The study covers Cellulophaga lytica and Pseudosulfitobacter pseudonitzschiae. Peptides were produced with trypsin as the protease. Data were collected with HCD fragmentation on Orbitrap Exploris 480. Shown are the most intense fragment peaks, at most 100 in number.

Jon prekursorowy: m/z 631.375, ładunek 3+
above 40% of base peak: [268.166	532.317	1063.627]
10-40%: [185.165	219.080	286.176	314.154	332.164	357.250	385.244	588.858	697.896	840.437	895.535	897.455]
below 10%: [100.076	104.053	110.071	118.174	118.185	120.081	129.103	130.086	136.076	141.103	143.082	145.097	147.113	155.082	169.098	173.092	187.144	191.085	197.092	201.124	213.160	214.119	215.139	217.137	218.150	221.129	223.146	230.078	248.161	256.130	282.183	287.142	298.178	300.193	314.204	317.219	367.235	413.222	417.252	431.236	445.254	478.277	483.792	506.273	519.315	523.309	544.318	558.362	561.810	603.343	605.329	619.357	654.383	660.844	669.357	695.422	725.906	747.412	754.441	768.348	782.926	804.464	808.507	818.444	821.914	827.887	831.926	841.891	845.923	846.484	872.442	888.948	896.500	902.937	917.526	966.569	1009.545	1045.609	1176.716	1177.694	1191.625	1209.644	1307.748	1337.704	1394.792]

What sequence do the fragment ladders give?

Precursor m/z 631.375, charge 3+, neutral mass 1891.103 Da.

y series, read from the C-terminus, starting from water plus a proton (19.018):
y1 147.113: +128.095 = K
y2 218.150: +71.037 = A
y3 317.219: +99.069 = V
y5 558.362: +241.143 = possibly L/I + Q
y6 695.422: +137.060 = H
y7 808.507: +113.085 = L/I
y8 895.535: +87.028 = S
y9 966.569: +71.034 = A
y10 1063.627: +97.058 = P
y11 1176.716: +113.089 = L/I
y12 1307.748: +131.032 = M
y13 1394.792: +87.044 = S
The gap from the last y ion to the whole peptide (MH+) is 497.32, which corresponds to an open gap

From the N-terminus, the b series, with one proton (1.007) as its origin:
b2 173.092: +172.085 = possibly A + T
b3 286.176: +113.084 = L/I
b4 385.244: +99.068 = V

b 385.244 plus y 1394.792 differs from the neutral mass plus two protons by 113.08 = L/I

Together the steps give [172.085]LVLSMLPASLH[241.143]VAK, with each open stretch written as its mass. I and L are not distinguished.

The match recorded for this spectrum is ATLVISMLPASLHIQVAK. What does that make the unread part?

- AT: calculated 172.085, observed 172.085
- IQ: calculated 241.143, observed 241.143
The peptide's calculated mass is 1891.096 Da.

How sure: confident
Annotated peaks: 147.113 -> y1, 218.150 -> y2, 317.219 -> y3, 223.146 -> y4 2+, 558.362 -> y5, 695.422 -> y6, 808.507 -> y7, 895.535 -> y8, 966.569 -> y9, 483.792 -> y9 2+, 1063.627 -> y10, 532.317 -> y10 2+, 1176.716 -> y11, 588.858 -> y11 2+, 1307.748 -> y12, 654.383 -> y12 2+, 1394.792 -> y13, 697.896 -> y13 2+, 754.441 -> y14 2+, 173.092 -> b2, 286.176 -> b3, 385.244 -> b4, 129.103 -> y1-H2O, 130.086 -> y1-NH3, 201.124 -> y2-NH3, 300.193 -> y3-NH3, 1045.609 -> y10-H2O, 523.309 -> y10-H2O 2+, 155.082 -> b2-H2O, 268.166 -> b3-H2O, 367.235 -> b4-H2O, 145.097 -> a2, 357.250 -> a4, 141.103 -> internal PA-CO, 169.098 -> internal PA, 185.165 -> internal LV-CO, 187.144 -> internal TL-CO, 191.085 -> internal SM-CO, 213.160 -> internal LV, 215.139 -> internal TL, 219.080 -> internal SM, 256.130 -> internal PAS, 282.183 -> internal LPA, 314.154 -> internal ISM-H2O, 332.164 -> internal ISM, 413.222 -> internal MLPA, 431.236 -> internal VISM, 478.277 -> internal HIQV, 506.273 -> internal PASLH, 619.357 -> internal PASLHI, 104.053 -> immonium M, 110.071 -> immonium H